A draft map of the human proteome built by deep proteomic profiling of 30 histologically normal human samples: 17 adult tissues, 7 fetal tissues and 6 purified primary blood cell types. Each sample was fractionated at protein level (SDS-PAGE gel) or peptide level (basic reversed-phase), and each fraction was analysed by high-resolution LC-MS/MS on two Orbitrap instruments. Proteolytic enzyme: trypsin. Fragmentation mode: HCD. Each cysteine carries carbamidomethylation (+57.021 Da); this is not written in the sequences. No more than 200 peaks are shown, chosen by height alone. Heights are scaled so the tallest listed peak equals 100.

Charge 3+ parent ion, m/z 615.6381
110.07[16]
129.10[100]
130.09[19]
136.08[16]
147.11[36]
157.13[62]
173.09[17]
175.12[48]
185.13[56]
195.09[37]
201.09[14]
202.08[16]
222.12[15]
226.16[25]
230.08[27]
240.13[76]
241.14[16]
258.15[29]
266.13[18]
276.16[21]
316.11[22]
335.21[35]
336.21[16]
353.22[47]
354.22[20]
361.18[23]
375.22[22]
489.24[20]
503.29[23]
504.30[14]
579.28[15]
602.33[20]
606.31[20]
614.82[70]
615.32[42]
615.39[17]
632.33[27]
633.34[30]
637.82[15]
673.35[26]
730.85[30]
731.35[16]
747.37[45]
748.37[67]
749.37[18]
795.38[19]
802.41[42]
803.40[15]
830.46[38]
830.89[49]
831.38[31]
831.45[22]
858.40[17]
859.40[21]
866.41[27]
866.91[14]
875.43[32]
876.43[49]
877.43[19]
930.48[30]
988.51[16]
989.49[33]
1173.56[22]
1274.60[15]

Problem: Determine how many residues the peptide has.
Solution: Number of residues: 17.

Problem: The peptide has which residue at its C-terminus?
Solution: R, arginine.

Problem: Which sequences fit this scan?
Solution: LAAEDATNEKQ[Deamidated]ALQGER, good

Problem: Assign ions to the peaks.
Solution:
m/z 157.13: a(2)
m/z 175.12: y(1)
m/z 185.13: b(2)
m/z 316.11: internal AED
m/z 361.18: y(3)
m/z 489.24: y(4)
m/z 602.33: y(5)
m/z 637.82: y(11)++
m/z 730.85: y(13)++
m/z 731.35: y(13)++ M+1
m/z 795.38: y(14)++
m/z 802.41: y(7)
m/z 803.40: y(7) M+1
m/z 830.89: y(15)++
m/z 866.41: y(16)++
m/z 866.91: y(16)++ M+1